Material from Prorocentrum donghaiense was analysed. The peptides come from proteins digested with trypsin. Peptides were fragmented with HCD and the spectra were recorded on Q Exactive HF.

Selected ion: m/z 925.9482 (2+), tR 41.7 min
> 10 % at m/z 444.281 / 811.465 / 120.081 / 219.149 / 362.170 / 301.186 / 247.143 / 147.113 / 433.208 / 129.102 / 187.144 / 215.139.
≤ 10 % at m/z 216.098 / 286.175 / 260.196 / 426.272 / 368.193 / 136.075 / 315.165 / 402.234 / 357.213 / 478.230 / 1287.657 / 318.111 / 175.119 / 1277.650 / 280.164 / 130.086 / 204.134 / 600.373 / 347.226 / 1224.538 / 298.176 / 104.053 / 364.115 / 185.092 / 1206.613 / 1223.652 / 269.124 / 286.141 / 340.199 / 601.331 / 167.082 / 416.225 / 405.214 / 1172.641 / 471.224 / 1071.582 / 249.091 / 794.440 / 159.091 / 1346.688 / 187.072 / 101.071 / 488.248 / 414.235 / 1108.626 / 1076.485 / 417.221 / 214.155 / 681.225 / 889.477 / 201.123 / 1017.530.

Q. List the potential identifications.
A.
* FVDAMDTM[Oxidation]IPNGVPSLK (highly likely, 90%)

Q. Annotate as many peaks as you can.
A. {"Imm-M": 104.05, "Imm-F": 120.08, "y1-H2O": 129.10, "y1-NH3": 130.09, "y1": 147.11, "int. PS-H2O": 167.08, "int. PS": 185.09, "int. DA": 187.07, "int. SL": 201.12, "a2": 219.15, "b2": 247.14, "int. TM[Oxidation]": 249.09, "y2": 260.20, "int. PNG": 269.12, "int. PSL-H2O": 280.16, "int. VDA": 286.14, "int. PSL": 298.18, "int. DAM": 318.11, "y3": 347.23, "b3": 362.17, "int. DTM[Oxidation]": 364.12, "int. PNGV": 368.19, "a4": 405.21, "y4-H2O": 426.27, "b4": 433.21, "y4": 444.28, "y6": 600.37, "y8-NH3": 794.44, "y8": 811.47, "y10": 1071.58, "y11-CH4SO": 1108.63, "y11": 1172.64, "y12-CH4SO": 1223.65, "y12": 1287.66}